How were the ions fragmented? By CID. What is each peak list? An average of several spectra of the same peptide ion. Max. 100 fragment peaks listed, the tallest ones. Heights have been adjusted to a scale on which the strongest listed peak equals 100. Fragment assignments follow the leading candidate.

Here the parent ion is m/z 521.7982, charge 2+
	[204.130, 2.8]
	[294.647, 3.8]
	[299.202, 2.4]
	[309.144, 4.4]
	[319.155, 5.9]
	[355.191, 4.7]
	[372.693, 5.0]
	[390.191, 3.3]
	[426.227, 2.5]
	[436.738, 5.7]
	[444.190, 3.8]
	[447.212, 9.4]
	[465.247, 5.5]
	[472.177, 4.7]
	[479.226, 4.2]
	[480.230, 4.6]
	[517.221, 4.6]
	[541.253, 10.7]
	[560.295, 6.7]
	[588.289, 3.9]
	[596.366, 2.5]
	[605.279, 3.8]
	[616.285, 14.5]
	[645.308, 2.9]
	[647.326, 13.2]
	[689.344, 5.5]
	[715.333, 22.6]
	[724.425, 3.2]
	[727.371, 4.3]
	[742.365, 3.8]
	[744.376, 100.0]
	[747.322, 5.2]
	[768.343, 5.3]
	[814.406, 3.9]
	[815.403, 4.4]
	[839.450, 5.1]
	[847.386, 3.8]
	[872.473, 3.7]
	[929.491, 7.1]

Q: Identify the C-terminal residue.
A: K, that is, lysine.

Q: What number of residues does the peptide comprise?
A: A total of 11 residues.

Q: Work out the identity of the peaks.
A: 204.130 -> y2 +GK, 319.155 -> y3 +N(deam), 390.191 -> y4 +A, 447.212 -> y5 +G, 560.295 -> y6 +L, 647.326 -> y7 +S, 744.376 -> y8 +P, 372.693 -> y8^2+, 872.473 -> y9 +K, 436.738 -> y9^2+, 929.491 -> y10 +G, 465.247 -> y10^2+, 299.202 -> b3 +LGK, 596.366 -> b6 +PSL, 724.425 -> b8 +GA, 839.450 -> b9 +N(deam), 355.191 -> internal PSLG, 426.227 -> internal PSLGA, 541.253 -> internal PSLGAN(deam)

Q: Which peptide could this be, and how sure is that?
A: LGKPSLGAN(deam)GK
Confidence in the match: near certain

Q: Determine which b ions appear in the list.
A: b3, b6, b8 and b9.

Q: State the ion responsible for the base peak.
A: Ion y8 is the peak at m/z 744.376: the last 8 residues (PSLGANGK), charge 1+.